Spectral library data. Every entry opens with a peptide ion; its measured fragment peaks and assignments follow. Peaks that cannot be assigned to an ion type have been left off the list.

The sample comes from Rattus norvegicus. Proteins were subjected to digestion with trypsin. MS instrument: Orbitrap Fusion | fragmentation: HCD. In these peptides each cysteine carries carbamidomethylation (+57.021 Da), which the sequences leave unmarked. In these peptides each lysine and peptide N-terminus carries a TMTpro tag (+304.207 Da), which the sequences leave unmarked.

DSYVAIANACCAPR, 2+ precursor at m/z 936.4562
158.0923	8	y1-NH3
175.1189	17	y1
186.0872	7	internal AN
255.1451	58	y2-NH3
257.1243	7	internal ANA
272.1717	41	y2
305.2142	15	intact tag
326.1823	15	y3-NH3
343.2087	24	y3
392.1057	17	internal ACC
420.2413	90	b1
421.2079	7	internal SYVA
479.2783	10	a2
486.2130	7	y4-NH3
503.2395	18	y4
507.2733	44	b2
642.3417	39	a3
652.3254	9	b3-H2O
663.2702	11	y5
670.3364	67	b3
734.3072	18	y6
741.4102	14	a4
769.4052	65	b4
831.3234	12	y7-NH3
840.4420	83	b5
848.3506	21	y7
919.3871	56	y8
927.4507	7	parent-H2O++
927.9467	11	parent-NH3++
953.5258	32	b6
1024.5627	18	b7
1032.4709	32	y9
1103.5081	71	y10
1138.6047	10	b8
1202.5768	39	y11
1209.6406	8	b9
1365.6398	22	y12
1452.6719	100	y13
Match confidence: high, 99%

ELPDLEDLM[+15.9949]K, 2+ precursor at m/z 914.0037
305.2145	35	intact tag
326.1716	5	internal LPD
406.2622	22	a1
434.2570	100	b1
451.3199	63	y1
455.2145	7	internal PDLE
519.3460	19	a2
534.3568	26	y2-CH4SO
547.3411	56	b2
570.2431	5	internal PDLED
598.3563	6	y2
647.4409	26	y3-CH4SO
683.3253	8	internal PDLEDL
711.4368	12	y3
759.4211	28	b4
762.4662	9	y4-CH4SO
826.4641	7	y4
872.5057	7	b5
882.0065	71	parent-CH4SO++
1001.5471	7	b6
1004.5953	8	y6-CH4SO
1116.5747	29	b7
1216.6735	26	y8-CH4SO
1280.6729	12	y8
1329.7573	6	y9-CH4SO
Match confidence: high, 99%